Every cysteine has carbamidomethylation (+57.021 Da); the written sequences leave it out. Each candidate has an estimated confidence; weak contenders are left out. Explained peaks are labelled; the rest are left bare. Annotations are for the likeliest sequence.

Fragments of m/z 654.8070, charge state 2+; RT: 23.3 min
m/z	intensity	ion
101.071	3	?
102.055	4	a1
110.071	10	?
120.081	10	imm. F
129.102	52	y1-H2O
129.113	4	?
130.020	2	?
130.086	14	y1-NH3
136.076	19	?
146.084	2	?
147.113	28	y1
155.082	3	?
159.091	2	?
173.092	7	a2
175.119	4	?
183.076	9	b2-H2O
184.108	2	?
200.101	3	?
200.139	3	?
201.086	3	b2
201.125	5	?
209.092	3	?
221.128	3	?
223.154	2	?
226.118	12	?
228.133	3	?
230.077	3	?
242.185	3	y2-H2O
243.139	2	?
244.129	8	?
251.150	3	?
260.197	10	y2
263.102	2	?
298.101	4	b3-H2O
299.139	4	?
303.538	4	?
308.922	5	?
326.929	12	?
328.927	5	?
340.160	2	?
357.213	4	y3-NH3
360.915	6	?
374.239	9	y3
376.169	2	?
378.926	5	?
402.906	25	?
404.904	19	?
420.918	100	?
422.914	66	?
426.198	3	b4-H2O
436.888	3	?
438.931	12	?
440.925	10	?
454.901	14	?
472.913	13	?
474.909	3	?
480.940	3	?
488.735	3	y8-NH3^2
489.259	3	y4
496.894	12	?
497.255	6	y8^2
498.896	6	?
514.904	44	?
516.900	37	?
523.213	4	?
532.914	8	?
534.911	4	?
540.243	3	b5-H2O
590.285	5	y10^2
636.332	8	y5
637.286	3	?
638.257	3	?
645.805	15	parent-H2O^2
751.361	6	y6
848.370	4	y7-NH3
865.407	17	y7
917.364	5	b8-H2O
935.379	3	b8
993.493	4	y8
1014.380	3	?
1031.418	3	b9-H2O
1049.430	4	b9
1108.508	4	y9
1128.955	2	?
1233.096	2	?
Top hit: EADKNDFDNLK - 0.99
Modified residues: none | Calculated monoisotopic mass: 1307.5994 Da | Error: +0.1 ppm | Intensity explained: 31% | Source protein: Uncharacterized protein (H312_00434, A0A059F4Y8) | Location: 82-92 | Measured neutral mass: 1307.599 Da

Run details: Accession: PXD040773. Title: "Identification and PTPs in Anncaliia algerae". Sample: Anncaliia algerae. The study sought new polar tube proteins of the microsporidian Anncaliia algerae. Polar tubes were purified from germinated spores, and their proteins were extracted in three ways (total extract, SDS extract, and sequential SDS then DTT extract) and identified by LC-MS/MS. The digest was prepared with trypsin. The measurements used Q Exactive HF as the mass spectrometer and HCD for fragmentation.